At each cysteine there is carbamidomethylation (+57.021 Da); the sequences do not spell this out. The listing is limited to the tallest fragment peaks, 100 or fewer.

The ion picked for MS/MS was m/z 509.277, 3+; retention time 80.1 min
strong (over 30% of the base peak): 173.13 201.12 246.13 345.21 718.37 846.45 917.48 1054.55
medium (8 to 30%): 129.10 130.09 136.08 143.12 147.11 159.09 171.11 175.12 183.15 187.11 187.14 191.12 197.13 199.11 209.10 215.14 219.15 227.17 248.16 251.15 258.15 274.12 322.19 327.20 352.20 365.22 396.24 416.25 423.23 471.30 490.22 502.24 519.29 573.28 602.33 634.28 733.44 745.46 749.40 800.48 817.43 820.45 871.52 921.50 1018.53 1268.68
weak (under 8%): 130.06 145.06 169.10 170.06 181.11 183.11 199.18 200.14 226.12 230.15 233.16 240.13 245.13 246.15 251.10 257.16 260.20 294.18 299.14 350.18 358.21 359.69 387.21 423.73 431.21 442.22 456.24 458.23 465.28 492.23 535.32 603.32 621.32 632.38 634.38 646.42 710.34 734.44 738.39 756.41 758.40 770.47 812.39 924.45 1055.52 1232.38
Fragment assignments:
147.11	y1
248.16	y2
345.21	y3
416.25	y4
602.33	y5
749.40	y6
846.45	y7
423.73	y7^2
917.48	y8
1054.55	y9
1268.68	y11
145.06	b2
258.15	b3
130.09	y1-17
327.20	y3-18
240.13	b3-18
230.15	a3
322.19	int IHA
352.20	int TIH
423.23	int TIHA
431.21	int PFW
465.28	int ITIH
502.24	int APFW
159.09	immonium W
Call: GSITIHAPFWAPTK, high
Modifications: none
Explained intensity: 37%
Backbone bonds with an ion: 11 of 13
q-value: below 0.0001
Neutral mass: 1524.809 Da
Order taken from the database: G1-S2, T4-I5

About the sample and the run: Sample details: organism: Cuerna striata; material: spermatostyles (pooled from several males); extract: SDS-PAGE gel slice, in-gel tryptic digest; fraction: gel slice 2. The protease used was trypsin. Source instrument: Orbitrap Fusion Lumos.